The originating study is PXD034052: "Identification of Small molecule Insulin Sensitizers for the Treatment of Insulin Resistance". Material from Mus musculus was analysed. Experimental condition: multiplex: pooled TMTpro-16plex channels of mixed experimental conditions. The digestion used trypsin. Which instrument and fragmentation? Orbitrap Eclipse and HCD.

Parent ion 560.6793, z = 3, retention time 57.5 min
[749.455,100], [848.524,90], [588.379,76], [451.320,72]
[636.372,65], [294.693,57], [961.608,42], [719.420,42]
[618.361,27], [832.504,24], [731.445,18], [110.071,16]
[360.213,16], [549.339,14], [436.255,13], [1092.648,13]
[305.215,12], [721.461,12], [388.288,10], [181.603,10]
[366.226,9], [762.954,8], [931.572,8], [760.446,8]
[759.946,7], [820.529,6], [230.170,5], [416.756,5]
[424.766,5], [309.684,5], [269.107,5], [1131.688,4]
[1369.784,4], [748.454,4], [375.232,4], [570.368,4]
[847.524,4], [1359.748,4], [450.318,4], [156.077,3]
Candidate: (tmtpro)-MLSLVLMHK(tmtpro)
Certainty: 99%
Mods: a TMTpro tag on the N-terminus and a TMTpro tag on K9; Bonds covered: 8 of 8
Ion assignments:
[749.455,100] "b(4)", [848.524,90] "b(5)", [588.379,76] "y(2)", [451.320,72] "y(1)"
[636.372,65] "b(3)", [294.693,57] "y(2)²⁺", [961.608,42] "b(6)", [719.420,42] "y(3)"
[618.361,27] "b(3)-H2O", [832.504,24] "y(4)", [731.445,18] "b(4)-H2O", [110.071,16] "Imm-H"
[360.213,16] "y(3)²⁺", [549.339,14] "b(2)", [436.255,13] "b(1)", [1092.648,13] "b(7)"
[305.215,12] "intact tag", [721.461,12] "a(4)", [388.288,10] "?", [181.603,10] "?"
[366.226,9] "?", [762.954,8] "?", [931.572,8] "y(5)", [760.446,8] "?"
[759.946,7] "?", [820.529,6] "a(5)", [230.170,5] "?", [416.756,5] "y(4)²⁺"
[424.766,5] "?", [309.684,5] "?", [269.107,5] "internal MH", [1131.688,4] "y(7)"
[1369.784,4] "?", [748.454,4] "?", [375.232,4] "?", [570.368,4] "y(2)-H2O"
[847.524,4] "?", [1359.748,4] "?", [450.318,4] "?", [156.077,3] "?"